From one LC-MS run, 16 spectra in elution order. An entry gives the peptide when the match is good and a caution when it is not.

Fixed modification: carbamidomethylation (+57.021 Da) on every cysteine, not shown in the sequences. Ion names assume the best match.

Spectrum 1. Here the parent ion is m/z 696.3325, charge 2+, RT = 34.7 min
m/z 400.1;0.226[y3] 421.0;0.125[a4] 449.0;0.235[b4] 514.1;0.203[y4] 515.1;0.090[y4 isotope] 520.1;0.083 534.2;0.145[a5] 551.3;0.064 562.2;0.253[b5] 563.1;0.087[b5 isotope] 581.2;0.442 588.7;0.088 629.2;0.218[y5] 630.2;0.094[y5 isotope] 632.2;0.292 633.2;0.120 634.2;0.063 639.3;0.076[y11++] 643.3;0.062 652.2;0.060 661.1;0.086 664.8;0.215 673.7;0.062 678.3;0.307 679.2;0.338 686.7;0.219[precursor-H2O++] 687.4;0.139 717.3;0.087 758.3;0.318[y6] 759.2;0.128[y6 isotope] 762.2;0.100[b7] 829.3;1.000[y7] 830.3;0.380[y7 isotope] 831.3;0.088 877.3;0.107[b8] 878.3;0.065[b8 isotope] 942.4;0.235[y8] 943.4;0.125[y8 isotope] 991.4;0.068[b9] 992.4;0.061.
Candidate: IGDYIAEDNPQR via the M+1 peak (high)

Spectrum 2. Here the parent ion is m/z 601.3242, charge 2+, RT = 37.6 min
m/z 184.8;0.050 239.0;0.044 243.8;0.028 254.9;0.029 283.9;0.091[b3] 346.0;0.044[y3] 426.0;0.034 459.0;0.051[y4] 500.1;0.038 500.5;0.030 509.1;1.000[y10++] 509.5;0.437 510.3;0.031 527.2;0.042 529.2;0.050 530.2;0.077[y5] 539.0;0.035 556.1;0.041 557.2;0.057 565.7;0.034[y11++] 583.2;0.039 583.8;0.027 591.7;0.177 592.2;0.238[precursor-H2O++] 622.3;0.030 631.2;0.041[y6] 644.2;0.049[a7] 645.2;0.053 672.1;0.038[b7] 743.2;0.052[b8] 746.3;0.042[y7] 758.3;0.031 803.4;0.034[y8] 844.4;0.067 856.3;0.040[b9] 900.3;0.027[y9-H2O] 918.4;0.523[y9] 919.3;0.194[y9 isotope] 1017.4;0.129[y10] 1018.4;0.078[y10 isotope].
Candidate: ALVN(+0.98)GDTALAQK (high)

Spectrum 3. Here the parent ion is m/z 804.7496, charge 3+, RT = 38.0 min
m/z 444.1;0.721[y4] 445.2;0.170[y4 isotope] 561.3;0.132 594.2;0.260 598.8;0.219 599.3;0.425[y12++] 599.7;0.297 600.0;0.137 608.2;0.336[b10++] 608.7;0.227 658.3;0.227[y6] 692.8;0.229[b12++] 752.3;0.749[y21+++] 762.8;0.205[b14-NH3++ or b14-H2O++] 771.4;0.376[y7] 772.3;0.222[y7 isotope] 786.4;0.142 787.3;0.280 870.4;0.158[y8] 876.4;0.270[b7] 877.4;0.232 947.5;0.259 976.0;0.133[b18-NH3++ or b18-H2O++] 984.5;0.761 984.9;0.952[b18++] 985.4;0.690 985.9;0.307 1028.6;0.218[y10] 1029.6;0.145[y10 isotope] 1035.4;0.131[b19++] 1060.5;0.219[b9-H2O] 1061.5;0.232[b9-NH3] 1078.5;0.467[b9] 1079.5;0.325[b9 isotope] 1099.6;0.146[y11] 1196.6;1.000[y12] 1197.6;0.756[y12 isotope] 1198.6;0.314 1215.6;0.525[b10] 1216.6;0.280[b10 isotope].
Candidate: RQEVAYETTHPAGTVIVDTPAR via the M+1 peak (fairly high)

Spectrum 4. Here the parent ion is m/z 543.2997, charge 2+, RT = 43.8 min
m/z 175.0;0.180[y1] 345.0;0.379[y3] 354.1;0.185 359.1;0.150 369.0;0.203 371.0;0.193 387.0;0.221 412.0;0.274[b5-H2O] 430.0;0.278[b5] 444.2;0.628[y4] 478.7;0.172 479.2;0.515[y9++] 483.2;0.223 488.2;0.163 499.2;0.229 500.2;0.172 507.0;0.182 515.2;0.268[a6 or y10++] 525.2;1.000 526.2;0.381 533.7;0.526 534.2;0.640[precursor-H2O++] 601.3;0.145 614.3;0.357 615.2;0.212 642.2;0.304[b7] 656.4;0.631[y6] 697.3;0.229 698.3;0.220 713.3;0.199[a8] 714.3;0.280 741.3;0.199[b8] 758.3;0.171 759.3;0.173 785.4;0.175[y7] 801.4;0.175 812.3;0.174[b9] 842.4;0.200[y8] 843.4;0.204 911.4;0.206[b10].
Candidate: GAN(+0.98)GEIVVAVR (fairly high)

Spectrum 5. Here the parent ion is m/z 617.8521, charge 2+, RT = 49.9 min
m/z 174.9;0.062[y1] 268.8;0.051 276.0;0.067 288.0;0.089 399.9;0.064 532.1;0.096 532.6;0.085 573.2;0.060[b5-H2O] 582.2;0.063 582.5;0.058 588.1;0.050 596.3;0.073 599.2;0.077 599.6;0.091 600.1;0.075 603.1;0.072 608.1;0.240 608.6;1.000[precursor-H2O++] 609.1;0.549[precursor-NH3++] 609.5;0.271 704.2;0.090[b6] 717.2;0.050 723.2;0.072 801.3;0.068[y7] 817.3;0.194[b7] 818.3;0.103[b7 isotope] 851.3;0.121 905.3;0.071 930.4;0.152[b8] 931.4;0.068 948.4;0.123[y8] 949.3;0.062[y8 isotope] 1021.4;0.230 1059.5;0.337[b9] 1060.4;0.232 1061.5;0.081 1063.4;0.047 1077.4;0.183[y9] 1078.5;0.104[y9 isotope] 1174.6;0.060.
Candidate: REFASLIIER via the M+1 peak (high)

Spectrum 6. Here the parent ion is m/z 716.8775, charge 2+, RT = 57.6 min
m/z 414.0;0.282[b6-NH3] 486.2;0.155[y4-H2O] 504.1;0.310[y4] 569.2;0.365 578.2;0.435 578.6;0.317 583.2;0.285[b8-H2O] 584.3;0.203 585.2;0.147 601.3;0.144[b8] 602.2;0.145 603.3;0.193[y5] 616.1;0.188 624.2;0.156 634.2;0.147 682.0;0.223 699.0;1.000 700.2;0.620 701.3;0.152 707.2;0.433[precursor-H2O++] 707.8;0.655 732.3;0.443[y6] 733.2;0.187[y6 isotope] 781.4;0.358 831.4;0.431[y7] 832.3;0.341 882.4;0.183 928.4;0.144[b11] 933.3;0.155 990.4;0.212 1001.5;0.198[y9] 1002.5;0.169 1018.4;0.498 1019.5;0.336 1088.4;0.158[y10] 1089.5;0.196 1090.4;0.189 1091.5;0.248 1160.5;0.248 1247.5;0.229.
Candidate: GSGAASGLVEVSELR via the M+1 peak (high)

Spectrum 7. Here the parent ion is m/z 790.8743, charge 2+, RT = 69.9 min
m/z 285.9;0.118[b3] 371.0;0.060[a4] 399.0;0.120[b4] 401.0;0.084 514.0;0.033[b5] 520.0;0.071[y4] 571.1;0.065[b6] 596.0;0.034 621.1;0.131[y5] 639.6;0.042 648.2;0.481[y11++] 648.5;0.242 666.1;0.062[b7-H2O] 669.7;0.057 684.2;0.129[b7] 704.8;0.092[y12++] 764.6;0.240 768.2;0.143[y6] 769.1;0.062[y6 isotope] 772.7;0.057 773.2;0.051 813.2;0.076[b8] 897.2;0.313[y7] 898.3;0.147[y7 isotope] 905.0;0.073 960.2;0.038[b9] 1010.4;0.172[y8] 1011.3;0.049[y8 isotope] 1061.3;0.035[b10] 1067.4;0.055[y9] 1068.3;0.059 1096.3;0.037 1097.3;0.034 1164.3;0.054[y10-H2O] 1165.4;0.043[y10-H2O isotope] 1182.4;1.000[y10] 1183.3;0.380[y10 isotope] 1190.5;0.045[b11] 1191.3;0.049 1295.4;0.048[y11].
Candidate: GDIIN(+0.98)GIEFTEESR (high)

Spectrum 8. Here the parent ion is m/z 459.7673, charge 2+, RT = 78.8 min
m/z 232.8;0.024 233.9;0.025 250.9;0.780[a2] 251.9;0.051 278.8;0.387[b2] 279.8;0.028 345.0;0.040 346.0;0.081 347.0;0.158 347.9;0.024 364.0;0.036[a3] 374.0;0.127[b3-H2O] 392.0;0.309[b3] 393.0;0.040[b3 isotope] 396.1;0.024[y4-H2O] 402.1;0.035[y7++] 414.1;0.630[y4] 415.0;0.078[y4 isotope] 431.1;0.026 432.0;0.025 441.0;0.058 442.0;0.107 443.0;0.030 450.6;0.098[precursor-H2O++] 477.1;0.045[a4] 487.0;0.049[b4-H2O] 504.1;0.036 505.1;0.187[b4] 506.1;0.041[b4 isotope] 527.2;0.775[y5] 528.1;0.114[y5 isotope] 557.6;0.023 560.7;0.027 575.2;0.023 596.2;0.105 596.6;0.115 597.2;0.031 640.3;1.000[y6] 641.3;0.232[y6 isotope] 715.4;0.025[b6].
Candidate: N(+0.98)YLLPLGK (high)

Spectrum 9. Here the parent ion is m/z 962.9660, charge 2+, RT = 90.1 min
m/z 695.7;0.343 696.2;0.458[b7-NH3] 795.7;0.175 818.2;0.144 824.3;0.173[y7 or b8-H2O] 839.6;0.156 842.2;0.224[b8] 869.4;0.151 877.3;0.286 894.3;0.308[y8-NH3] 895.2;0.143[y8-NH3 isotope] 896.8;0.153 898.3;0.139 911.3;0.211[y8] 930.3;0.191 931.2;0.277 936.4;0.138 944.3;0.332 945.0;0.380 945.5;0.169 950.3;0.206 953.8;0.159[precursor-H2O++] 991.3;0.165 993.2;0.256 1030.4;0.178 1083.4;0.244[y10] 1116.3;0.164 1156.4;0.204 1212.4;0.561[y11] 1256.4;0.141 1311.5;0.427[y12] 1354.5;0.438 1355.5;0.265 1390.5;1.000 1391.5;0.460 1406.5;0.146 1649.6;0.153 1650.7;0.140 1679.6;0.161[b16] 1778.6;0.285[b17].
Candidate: DLN(+0.98)GNVVETASSNVFMVK (low) / DLNGN(+0.98)VVETASSNVFMVK (very low)
The peaks do not settle the modification site.

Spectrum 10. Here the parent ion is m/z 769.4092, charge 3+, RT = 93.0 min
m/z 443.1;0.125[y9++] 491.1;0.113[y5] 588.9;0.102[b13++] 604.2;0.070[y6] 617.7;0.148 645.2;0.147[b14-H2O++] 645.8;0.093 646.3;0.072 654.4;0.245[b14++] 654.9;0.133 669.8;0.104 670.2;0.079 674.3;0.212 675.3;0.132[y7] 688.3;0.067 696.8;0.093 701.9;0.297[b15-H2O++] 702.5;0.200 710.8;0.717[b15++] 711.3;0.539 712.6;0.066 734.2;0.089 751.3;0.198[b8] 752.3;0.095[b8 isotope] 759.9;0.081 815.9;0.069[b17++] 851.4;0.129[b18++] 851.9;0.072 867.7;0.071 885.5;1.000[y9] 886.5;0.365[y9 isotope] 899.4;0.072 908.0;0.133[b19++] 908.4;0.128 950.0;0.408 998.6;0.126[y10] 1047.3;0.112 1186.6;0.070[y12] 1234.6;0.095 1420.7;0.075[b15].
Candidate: VGHAGTLDPLASGMLPIALGDATK via the M+1 peak (fairly high)

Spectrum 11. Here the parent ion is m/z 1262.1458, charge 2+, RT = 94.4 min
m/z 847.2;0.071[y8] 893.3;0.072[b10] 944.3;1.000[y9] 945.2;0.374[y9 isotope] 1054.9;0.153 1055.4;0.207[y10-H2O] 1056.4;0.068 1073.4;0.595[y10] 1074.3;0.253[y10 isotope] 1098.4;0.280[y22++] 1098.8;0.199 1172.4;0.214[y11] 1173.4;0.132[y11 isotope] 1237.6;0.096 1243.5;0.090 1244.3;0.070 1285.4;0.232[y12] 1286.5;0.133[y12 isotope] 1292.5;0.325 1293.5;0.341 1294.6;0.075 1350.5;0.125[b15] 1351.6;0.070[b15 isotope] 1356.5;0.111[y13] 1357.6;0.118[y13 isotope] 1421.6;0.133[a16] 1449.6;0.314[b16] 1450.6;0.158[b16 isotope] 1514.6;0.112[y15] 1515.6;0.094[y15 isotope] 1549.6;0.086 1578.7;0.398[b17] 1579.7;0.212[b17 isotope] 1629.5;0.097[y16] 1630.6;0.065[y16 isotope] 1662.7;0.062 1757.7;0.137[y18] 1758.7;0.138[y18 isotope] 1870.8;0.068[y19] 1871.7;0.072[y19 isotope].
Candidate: VGGIPEVLGADSAALVEPGNSDDLAR via the M+1 peak (fairly high)

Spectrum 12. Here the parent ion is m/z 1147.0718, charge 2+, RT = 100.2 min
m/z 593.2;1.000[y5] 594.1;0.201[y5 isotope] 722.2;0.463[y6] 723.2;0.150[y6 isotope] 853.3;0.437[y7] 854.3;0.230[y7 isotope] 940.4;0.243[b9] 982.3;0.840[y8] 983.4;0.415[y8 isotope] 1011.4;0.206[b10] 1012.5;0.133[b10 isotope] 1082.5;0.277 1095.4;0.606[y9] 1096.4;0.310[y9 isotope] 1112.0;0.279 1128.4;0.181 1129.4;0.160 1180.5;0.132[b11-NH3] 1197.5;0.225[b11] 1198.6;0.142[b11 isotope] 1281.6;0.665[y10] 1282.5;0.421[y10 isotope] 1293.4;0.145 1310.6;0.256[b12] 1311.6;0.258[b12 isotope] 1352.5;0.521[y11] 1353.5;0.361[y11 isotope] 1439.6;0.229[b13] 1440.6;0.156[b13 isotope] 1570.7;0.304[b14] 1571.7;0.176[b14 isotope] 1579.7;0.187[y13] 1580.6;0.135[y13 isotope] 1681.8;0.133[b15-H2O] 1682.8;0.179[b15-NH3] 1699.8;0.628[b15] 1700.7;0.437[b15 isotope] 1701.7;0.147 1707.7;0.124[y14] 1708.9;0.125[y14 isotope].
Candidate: VLETAAQNLAWLEMEPYTGR via the M+1 peak (low) / VIETAAQNLAWLEMEPYTGR via the M+1 peak (low)
Mass alone cannot separate the I and L versions.

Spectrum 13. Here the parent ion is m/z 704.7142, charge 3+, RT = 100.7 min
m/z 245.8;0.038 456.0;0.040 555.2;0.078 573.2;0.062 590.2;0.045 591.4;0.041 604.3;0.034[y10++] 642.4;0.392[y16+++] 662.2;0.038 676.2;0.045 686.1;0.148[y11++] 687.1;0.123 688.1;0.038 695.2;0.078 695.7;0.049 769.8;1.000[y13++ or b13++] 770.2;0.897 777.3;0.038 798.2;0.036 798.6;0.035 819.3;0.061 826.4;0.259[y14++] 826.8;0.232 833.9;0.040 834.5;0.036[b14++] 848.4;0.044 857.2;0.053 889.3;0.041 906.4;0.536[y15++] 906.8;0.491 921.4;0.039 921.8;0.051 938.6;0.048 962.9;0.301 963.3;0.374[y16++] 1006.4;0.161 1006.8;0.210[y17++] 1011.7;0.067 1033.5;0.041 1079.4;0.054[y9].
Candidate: VSICIPAYKPDFFELALK via the M+1 peak (high)

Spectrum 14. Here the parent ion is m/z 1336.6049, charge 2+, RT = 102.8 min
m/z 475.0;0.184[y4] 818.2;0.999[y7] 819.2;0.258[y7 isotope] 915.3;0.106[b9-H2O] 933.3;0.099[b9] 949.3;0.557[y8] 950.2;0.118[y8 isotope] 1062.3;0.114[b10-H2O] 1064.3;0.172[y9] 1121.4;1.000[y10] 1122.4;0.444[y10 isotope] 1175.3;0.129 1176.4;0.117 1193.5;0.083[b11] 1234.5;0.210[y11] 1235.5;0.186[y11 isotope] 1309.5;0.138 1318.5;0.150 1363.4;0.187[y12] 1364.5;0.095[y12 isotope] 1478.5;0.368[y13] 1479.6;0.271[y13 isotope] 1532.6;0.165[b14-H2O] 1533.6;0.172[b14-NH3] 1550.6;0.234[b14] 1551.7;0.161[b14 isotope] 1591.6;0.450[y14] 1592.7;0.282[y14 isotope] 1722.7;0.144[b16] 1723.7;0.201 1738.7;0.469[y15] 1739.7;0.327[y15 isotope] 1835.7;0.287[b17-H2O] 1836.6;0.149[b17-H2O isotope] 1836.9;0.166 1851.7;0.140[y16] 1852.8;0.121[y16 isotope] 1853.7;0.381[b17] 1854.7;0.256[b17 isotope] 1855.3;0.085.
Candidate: FEQAEGGTLFLDEIGDMPMDAQTR via the M+1 peak (fairly high)

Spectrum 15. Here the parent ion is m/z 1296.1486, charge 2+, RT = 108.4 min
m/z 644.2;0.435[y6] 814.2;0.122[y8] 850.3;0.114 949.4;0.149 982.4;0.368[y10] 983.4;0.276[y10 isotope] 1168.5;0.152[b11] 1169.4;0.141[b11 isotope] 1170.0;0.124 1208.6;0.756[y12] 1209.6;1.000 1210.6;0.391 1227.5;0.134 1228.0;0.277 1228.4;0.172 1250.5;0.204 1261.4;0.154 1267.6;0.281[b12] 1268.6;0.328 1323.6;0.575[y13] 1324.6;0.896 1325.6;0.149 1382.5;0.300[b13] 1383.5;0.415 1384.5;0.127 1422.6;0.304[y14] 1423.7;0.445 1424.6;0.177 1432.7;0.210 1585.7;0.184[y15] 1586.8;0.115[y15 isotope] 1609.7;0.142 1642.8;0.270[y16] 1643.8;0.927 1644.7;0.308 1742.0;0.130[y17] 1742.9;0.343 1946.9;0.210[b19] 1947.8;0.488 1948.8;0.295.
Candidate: AIDSSFDIVGYVDPEPAGLPGLTEK via the M+1 peak (fairly high)

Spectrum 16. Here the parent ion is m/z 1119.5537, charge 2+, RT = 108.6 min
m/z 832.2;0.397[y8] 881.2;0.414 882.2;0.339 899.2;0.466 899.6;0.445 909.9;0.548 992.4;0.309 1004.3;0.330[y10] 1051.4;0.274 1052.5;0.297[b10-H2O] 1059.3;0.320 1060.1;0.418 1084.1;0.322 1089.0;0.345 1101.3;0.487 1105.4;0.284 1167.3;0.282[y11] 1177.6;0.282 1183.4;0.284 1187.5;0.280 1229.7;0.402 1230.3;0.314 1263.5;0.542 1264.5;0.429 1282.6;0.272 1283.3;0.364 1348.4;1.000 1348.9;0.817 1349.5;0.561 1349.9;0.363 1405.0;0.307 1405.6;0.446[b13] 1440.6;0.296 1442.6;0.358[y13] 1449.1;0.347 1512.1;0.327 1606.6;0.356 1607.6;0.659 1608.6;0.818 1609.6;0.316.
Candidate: LPVTAVVDQFYGDVQAMGGNR via the M+1 peak (low)

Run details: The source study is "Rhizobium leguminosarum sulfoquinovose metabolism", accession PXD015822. The analysed material came from Rhizobium cf. leguminosarum. Experimental condition: material: whole cell lysate; treatment: sulfoquinovose. Proteins were digested with trypsin. Acquisition details: instrument LTQ Orbitrap Elite, fragmentation CID. Fragment m/z values are accurate only to about 0.5.